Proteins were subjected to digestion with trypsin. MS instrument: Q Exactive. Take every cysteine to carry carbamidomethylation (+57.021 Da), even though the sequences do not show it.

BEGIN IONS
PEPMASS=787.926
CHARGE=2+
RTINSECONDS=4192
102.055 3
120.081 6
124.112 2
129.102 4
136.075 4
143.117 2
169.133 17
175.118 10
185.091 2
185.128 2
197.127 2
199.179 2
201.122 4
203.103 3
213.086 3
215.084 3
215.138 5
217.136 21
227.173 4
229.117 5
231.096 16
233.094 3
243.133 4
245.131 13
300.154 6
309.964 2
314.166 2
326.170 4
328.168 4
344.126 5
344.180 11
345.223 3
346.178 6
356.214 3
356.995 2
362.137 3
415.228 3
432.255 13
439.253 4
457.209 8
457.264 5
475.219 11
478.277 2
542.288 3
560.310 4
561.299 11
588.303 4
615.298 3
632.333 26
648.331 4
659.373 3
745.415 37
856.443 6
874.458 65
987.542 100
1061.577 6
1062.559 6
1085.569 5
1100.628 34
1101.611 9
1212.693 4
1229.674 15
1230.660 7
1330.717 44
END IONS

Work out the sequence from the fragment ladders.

For the precursor at m/z 787.926 in charge state 2+, the neutral mass is 1573.837 Da.

y-ion ladder, read starting at the C-terminus, from H2O plus a proton (19.018):
y1 175.118: +156.100 = R
y3 345.223: +170.105 = a gap, perhaps A + V, or G + L/I
y4 432.255: +87.032 = S
y5 561.299: +129.044 = E
y6 632.333: +71.034 = A
y7 745.415: +113.082 = L/I
y8 874.458: +129.043 = E
y9 987.542: +113.084 = L/I
y10 1100.628: +113.086 = L/I
y11 1229.674: +129.046 = E
y12 1330.717: +101.043 = T
The last y ion falls 244.13 short of MH+, which corresponds to a gap, perhaps F + P, or L/I + M

b series read N-terminus first; origin at a proton (1.007):
b2 245.131: +244.124 = a gap, perhaps F + P, or L/I + M
b3 346.178: +101.047 = T
b4 475.219: +129.041 = E
b5 588.303: +113.084 = L/I

That gives <244.124>TELLELAES<170.105>R; these steps do not settle the rest. Each L may be isoleucine.

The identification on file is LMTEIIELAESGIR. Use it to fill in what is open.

The gap of 244.124 is LM, calculated 244.125.
The gap of 170.105 is GI, calculated 170.106.
Calculated mass 1573.839 Da; observed 1573.837 Da.

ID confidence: very high
Peaks accounted for: 102.055 (Imm-E); 175.118 (y1); 185.128 (int(LA)); 199.179 (int(II-CO)); 203.103 (int(TE-CO)); 213.086 (int(TE-H2O)); 215.084 (int(MT-H2O)); 215.138 (int(EI-CO)); 217.136 (a2); 227.173 (int(II)); 231.096 (int(TE)); 233.094 (int(MT)); 243.133 (int(EI)); 245.131 (b2); 326.170 (int(TEI-H2O)); 328.168 (b3-H2O); 344.126 (int(MTE-H2O)); 344.180 (int(TEI)); 345.223 (y3); 346.178 (b3); 356.214 (int(EII)); 362.137 (int(MTE)); 415.228 (y4-NH3); 432.255 (y4); 457.209 (b4-H2O); 457.264 (int(TEII)); 475.219 (b4); 560.310 (a5); 561.299 (y5); 588.303 (b5); 632.333 (y6); 745.415 (y7); 856.443 (y8-H2O); 874.458 (y8); 987.542 (y9); 1100.628 (y10); 1229.674 (y11); 1330.717 (y12)